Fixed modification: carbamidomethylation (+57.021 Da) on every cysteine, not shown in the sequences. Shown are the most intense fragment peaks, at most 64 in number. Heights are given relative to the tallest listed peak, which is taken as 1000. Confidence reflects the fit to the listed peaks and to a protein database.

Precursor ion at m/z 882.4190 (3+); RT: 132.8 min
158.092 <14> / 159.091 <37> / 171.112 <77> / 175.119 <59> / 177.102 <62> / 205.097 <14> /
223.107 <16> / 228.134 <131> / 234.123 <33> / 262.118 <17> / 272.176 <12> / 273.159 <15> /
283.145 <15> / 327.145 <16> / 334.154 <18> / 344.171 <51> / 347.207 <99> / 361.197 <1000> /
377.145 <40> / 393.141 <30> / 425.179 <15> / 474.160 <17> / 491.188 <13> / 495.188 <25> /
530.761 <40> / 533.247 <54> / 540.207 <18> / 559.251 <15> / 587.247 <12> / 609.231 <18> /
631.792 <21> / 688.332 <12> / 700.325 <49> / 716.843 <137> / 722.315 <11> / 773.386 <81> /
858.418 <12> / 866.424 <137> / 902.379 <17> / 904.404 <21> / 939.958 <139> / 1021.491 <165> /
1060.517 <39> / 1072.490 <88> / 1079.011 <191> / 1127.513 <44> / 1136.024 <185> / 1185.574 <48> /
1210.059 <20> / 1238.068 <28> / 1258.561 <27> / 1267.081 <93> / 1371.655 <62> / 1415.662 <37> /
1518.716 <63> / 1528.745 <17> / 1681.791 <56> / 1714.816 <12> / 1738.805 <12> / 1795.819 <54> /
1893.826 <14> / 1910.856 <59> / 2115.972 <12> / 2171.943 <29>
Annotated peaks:
y1-NH3 158.092
imm. W 159.091
b2 171.112
y1 175.119
internal-GF-CO 177.102
internal-GF 205.097
b3 228.134
internal-FN-CO 234.123
internal-FN 262.118
internal-FW 334.154
y2-NH3 344.171
y2 361.197
internal-FNN[Deamidated] 377.145
internal-NN[Deamidated]Y 393.141
y8^2 530.761
y4 533.247
internal-FNN[Deamidated]Y 540.207
b6-NH3 587.247
y10^2 631.792
y11^2 688.332
y12^2 716.843
y13^2 773.386
y14^2 866.424
y15^2 939.958
y16^2 1021.491
y8 1060.517
y17^2 1079.011
y18-NH3^2 1127.513
y18^2 1136.024
y20^2 1238.068
y12-NH3 1415.662
y13-NH3 1528.745
y14-NH3 1714.816
Candidates, best first:
1. IGGFNN[Deamidated]YFWIGLSDRELEGDWR, high, 95%
Calculated monoisotopic mass: 2644.2347 Da
Error: +0.2 ppm
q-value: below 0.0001
Neutral mass: 2644.235 Da

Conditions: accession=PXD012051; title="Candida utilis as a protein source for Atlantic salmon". Material from Salmo salar was analysed. Sample details: material: blood plasma. Enzymatic digestion was performed using trypsin. Analysis was carried out on Q Exactive.